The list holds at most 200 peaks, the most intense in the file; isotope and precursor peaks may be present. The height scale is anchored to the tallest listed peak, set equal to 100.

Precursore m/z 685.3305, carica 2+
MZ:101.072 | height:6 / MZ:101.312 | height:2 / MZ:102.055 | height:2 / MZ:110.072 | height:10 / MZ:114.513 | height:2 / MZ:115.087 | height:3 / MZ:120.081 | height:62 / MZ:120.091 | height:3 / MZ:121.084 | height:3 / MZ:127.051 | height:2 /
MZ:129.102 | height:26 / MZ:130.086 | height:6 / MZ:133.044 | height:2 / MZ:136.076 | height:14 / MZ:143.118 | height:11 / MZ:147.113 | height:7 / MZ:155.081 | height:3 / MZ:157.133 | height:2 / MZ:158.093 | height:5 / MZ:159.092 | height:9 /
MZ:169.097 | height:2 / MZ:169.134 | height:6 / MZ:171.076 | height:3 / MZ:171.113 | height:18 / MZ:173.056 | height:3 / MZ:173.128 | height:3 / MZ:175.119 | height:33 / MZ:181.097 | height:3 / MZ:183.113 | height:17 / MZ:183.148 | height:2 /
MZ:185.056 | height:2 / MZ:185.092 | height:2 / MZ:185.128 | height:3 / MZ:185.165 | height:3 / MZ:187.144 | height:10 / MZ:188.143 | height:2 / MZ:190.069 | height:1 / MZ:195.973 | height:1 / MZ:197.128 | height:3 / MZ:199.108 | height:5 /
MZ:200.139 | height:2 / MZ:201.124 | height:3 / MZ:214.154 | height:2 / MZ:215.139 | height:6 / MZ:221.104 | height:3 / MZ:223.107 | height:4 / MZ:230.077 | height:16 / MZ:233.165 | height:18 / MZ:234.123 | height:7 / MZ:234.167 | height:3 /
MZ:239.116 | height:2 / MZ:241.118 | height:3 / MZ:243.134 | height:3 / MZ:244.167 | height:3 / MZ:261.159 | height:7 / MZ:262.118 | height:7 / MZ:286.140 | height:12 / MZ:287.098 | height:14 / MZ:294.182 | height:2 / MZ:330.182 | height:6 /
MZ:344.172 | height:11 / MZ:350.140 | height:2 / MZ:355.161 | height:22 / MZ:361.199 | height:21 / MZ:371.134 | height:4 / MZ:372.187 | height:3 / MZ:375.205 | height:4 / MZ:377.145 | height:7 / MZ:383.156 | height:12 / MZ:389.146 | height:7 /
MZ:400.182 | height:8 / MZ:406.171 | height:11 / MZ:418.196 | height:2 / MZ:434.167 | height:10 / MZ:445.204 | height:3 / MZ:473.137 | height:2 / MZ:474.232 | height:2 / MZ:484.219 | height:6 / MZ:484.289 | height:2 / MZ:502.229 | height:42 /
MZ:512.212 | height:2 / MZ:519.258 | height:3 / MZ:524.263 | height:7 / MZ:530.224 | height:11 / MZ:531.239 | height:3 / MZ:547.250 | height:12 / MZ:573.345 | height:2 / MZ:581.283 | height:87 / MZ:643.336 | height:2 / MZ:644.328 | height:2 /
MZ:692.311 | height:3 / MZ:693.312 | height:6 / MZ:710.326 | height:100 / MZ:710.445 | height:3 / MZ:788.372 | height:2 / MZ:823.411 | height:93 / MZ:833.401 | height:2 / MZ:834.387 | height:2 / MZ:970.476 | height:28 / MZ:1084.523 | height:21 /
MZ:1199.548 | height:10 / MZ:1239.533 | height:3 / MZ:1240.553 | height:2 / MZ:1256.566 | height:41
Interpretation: IGDNFLEGYWR
Reliability: almost certain
Runners-up: none found
Theoretical neutral mass: 1368.6463 Da
Precursor error: +0.1 ppm
Bonds covered: 10 of 10
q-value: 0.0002
Source protein: Phosphoketolase (BJF96_g5862, A0A2J8DGH6)
Neutral mass: 1368.646 Da
Order not fixed by the main ion series: none
Assigned peaks: 175.119 [y1] | 361.199 [y2] | 524.263 [y3] | 581.283 [y4] | 710.326 [y5] | 823.411 [y6] | 970.476 [y7] | 1084.523 [y8] | 1199.548 [y9] | 1256.566 [y10] | 171.113 [b2] | 286.140 [b3] | 400.182 [b4] | 547.250 [b5] | 158.093 [y1-17] | 344.172 [y2-17] | 692.311 [y5-18] | 1239.533 [y10-17] | 383.156 [b4-17] | 530.224 [b5-17] | 143.118 [a2] | 372.187 [a4] | 519.258 [a5] | 173.056 [GD internal] | 215.139 [LE-28 internal] | 230.077 [DN internal] | 233.165 [FL-28 internal] | 234.123 [NF-28 internal] | 243.134 [LE internal] | 261.159 [FL internal] | 262.118 [NF internal] | 287.098 [GDN internal] | 375.205 [NFL internal] | 377.145 [DNF internal] | 434.167 [GDNF internal] | 102.055 [Imm-E] | 120.081 [Imm-F] | 136.076 [Imm-Y] | 159.092 [Imm-W] | 121.084 [Imm-F iso1] | 234.167 [FL-28 internal iso1]

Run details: Source species: Verticillium dahliae JR2. The sample: strain: JR2; material: mycelium; medium: potato dextrose medium; time: 5 days growth; extract: GFP-Trap pull-down eluate. Proteins were digested with trypsin. Mass spectrometer: Q Exactive HF. Processing: isotope clusters collapsed and converted to charge 1; other peaks left as measured.